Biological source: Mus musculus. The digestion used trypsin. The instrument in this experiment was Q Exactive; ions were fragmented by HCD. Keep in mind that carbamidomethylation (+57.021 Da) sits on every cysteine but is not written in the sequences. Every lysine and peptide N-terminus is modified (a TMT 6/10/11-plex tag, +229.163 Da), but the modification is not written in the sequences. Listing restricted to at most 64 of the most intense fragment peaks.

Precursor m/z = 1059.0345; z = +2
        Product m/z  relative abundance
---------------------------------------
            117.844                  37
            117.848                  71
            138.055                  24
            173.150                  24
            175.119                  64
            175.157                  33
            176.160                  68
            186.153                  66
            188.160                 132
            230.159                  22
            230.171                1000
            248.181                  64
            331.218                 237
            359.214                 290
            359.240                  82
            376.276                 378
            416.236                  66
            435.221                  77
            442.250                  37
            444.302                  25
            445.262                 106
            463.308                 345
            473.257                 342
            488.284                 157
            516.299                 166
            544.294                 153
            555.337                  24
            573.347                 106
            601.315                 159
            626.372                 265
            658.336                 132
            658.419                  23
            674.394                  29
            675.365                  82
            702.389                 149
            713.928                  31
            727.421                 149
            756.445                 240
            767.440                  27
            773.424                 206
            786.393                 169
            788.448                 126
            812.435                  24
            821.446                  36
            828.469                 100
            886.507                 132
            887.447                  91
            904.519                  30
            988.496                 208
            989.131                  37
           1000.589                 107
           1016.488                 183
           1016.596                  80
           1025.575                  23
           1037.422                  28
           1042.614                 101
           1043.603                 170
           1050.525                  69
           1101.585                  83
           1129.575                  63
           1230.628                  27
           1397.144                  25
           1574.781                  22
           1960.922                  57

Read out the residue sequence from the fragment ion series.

A precursor at m/z 1059.0345 with charge 2+ means a neutral mass of 2116.054 Da.

y ions read from the C-terminal end; the starting point is water plus a proton (19.018):
y1 376.276: +357.258 = K(+229.16)
y2 463.308: +87.032 = S
y3 626.372: +163.064 = Y
y4 727.421: +101.049 = T
y5 828.469: +101.048 = T
y6 988.496: +160.027 = C(+57.02)
y7 1101.585: +113.089 = L/I
y8 1230.628: +129.043 = E
The last y ion falls 886.43 short of MH+, which corresponds to residues left unassigned

Reading the b ions from the N-terminus, with a proton (1.007) as the start:
b1 359.214: +358.207 = E with the terminal +229.16
b2 473.257: +114.043 = N
b3 544.294: +71.037 = A
b4 601.315: +57.021 = G
b5 658.336: +57.021 = G
b6 786.393: +128.057 = Q
b7 887.447: +101.054 = T
b8 1016.488: +129.041 = E
b9 1129.575: +113.087 = L/I

The match is ENAGGQTEICTTYSK (calculated mass 2116.051 Da). Caveat: nothing in these steps tells L from I.

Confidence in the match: 99%
Fragment annotation: 230.17: cleaved tag, 331.22: a(1), 359.21: b(1), 376.28: y(1), 445.26: a(2), 463.31: y(2), 473.26: b(2), 516.30: a(3), 544.29: b(3), 601.32: b(4), 626.37: y(3), 658.34: b(5), 727.42: y(4), 786.39: b(6), 828.47: y(5), 887.45: b(7), 988.50: y(6), 1016.49: b(8), 1050.53: parent-17^2, 1101.59: y(7), 1129.58: b(9), 1230.63: y(8)